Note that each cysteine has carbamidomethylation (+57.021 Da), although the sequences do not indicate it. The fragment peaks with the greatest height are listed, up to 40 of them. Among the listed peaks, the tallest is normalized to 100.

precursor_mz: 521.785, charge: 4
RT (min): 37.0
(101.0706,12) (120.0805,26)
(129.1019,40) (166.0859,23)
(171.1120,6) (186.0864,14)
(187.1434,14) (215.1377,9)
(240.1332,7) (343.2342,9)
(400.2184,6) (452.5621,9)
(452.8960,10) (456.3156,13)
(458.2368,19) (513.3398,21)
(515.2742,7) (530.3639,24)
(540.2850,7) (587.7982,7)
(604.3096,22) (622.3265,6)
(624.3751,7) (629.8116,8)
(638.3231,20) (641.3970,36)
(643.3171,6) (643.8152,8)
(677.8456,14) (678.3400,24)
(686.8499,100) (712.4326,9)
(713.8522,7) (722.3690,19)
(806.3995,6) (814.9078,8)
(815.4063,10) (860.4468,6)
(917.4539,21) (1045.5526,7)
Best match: KITIGQAPTEKGHTRTAQF 99%
Modified residues: none; Molecular formula: C91H150N28O28; Explained intensity: 77%; Backbone bonds with an ion: 11 of 18; From protein: C-1-tetrahydrofolate synthase, cytoplasmic (MTHFD1, P11586); Position in protein: 543-561; Measured neutral mass: 2083.111 Da; Order not shown by the fragments: K1-T3, G12-T14, R15-Q18
Ion assignments:
* 101.0706 = immonium Q
* 120.0805 = immonium F
* 166.0859 = y1
* 171.1120 = internal IG
* 186.0864 = internal GQ
* 187.1434 = internal IT-CO
* 215.1377 = internal IT
* 343.2342 = b3
* 400.2184 = internal TIGQ
* 456.3156 = b4
* 458.2368 = y12 3+
* 513.3398 = b5
* 587.7982 = y10 2+
* 622.3265 = y5
* 624.3751 = b6-NH3
* 629.8116 = y11-NH3 2+
* 638.3231 = y11 2+
* 641.3970 = b6
* 677.8456 = y12-H2O 2+
* 678.3400 = y12-NH3 2+
* 686.8499 = y12 2+
* 712.4326 = b7
* 713.8522 = y13-NH3 2+
* 722.3690 = y13 2+
* 806.3995 = y15-NH3 2+
* 814.9078 = y15 2+
* 815.4063 = y15 2+ isotope
* 917.4539 = y8
* 1045.5526 = y9

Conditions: The sample was obtained from Homo sapiens. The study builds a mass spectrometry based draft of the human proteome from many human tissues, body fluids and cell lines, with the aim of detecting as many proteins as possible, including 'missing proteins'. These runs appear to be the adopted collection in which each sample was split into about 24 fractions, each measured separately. Fragmented by HCD.